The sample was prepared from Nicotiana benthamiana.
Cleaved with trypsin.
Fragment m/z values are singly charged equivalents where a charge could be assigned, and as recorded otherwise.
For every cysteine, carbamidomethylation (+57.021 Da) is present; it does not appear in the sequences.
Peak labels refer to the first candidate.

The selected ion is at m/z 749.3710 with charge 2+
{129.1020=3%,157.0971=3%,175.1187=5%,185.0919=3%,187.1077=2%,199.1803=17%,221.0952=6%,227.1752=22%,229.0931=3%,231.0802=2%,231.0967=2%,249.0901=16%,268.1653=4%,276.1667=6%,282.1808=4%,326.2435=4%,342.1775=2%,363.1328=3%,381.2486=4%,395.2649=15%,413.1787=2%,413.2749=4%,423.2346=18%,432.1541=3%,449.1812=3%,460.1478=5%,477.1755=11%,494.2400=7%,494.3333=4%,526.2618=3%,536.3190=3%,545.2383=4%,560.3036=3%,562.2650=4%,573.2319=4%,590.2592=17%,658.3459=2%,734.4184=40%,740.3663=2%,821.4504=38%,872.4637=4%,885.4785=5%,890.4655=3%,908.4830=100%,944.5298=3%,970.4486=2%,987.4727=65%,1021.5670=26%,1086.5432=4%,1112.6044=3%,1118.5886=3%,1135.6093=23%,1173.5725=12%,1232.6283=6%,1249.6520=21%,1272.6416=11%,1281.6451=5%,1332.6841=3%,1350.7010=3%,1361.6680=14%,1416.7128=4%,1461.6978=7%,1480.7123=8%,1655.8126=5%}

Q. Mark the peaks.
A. 908.4830 is y8; 734.4184 is y6; 821.4504 is y7; 1021.5670 is y9; 1135.6093 is y10; 1249.6520 is y11; 423.2346 is y3; 590.2592 is b5; 249.0901 is b2; 477.1755 is b4; 1232.6283 is y11-NH3; 276.1667 is y2; 221.0952 is a2; 175.1187 is y1; 460.1478 is b4-NH3; 562.2650 is a5; 573.2319 is b5-NH3; 1350.7010 is y12; 449.1812 is a4; 526.2618 is b5-CH4SO; 536.3190 is y4; 890.4655 is y8-H2O; 363.1328 is b3; 1118.5886 is y10-NH3; 185.0919 is b2-CH4SO; 1332.6841 is y12-H2O; 229.0931 is NN internal; 560.3036 is PTIFT internal; 342.1775 is NNL internal; 740.3663 is parent-H2O^2; 413.1787 is b4-CH4SO; 231.0802 is b2-H2O

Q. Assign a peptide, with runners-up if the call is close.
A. {"M[Oxidation]TNNLSSPTIFTR": "99%"}